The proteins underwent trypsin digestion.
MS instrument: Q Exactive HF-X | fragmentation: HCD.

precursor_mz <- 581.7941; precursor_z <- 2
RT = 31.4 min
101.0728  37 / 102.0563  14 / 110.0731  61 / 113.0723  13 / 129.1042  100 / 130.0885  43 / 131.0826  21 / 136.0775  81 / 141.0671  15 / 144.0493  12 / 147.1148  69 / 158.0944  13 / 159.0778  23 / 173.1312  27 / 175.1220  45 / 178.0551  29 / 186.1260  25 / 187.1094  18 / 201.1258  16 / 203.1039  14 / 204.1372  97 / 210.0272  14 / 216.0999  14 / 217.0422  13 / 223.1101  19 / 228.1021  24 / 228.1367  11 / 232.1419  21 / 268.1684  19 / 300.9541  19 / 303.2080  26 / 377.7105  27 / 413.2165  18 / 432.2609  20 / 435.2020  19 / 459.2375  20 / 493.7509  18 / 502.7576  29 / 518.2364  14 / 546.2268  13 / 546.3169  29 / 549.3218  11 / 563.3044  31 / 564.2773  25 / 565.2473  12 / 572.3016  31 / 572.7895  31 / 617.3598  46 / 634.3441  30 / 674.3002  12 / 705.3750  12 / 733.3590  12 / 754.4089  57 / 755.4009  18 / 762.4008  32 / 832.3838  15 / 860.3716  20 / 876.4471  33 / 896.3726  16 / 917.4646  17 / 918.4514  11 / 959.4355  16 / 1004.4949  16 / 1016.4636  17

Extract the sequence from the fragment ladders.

The precursor ion (m/z 581.7941, charge 2+) has a neutral mass of 1161.574 Da.

Beginning at water plus a proton (19.018), read the y ions from the C-terminus:
y1 147.1148: +128.0970 = K
y2 204.1372: +57.0224 = G
y3 303.2080: +99.0708 = V
y5 546.3169: +243.1089 = a gap that could be D + K, or G + W
y7 754.4089: +208.0920 = a gap that could be A + H
y8 917.4646: +163.0557 = Y
y9 1004.4949: +87.0303 = S
Taking the last y ion from MH+ leaves 158.09 = a gap that could be A + S, or G + T

We read the b series from the N-terminus, starting from a proton (1.007):
b2 159.0778: +158.0705 = a gap that could be A + S, or G + T
b? 546.2268: +387.1490 = residues not identified by this step
b? 674.3002: +128.0734 = a gap that could be Q, or A + G
b? 860.3716: +186.0714 = W
b? 959.4355: +99.0639 = V
b? 1016.4636: +57.0281 = G
Whole peptide (MH+, less water) minus the last b ion: 128.11 = K

Joining the ladders at b 546.2268 and y 754.4089: 137.05 = H
Joining the ladders at b 546.2268 and y 546.3169: 71.04 = A
Joining the ladders at b 674.3002 and y 546.3169: 57.03 = G

Putting the steps together: <gap 158.0705>SYHAGWVGK. This is not a full sequence.

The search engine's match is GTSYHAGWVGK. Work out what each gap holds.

Gap 158.0705 -> GT (158.069)
Peptide mass: 1161.557 Da (calculated).

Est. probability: 99%
Assignments:
* 129.1042 = y1-H2O
* 204.1372 = y2
* 136.0775 = Imm-Y
* 147.1148 = y1
* 110.0731 = Imm-H
* 754.4089 = y7
* 130.0885 = y1-NH3
* 572.7895 = precursor-H2O 2+
* 502.7576 = y9 2+
* 546.3169 = y5
* 377.7105 = y7 2+
* 303.2080 = y3
* 186.1260 = y2-H2O
* 228.1021 = b3-H2O
* 159.0778 = b2
* 131.0826 = a2
* 860.3716 = b8
* 459.2375 = y8 2+
* 493.7509 = y9-H2O 2+
* 187.1094 = y2-NH3
* 1016.4636 = b10
* 917.4646 = y8
* 959.4355 = b9
* 1004.4949 = y9
* 832.3838 = a8
* 141.0671 = b2-H2O
* 518.2364 = a5
* 546.2268 = b5
* 674.3002 = b7